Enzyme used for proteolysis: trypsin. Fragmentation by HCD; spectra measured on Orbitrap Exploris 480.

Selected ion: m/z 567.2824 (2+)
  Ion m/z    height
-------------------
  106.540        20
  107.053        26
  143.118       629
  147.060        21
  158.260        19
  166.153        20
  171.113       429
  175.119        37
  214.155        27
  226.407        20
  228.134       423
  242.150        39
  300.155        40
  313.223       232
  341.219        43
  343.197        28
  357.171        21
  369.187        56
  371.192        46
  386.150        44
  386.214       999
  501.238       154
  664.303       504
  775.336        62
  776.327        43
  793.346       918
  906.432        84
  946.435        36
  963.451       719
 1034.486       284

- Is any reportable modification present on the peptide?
  No, nothing to report.

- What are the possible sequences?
  VAGIEYDPNR
Chance of being right: 99%
Alternatives: none close

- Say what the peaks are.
  y3 = 386.214 | y6 = 793.346 | y8 = 963.451 | a2 = 143.118 | y5 = 664.303 | b2 = 171.113 | b3 = 228.134 | y9 = 1034.486 | a4 = 313.223 | y4 = 501.238 | y7 = 906.432 | y6-H2O = 775.336 | y3-NH3 = 369.187 | AGIE internal = 371.192 | b4 = 341.219 | y6-NH3 = 776.327 | GIE internal = 300.155 | AGI internal = 242.150 | y1 = 175.119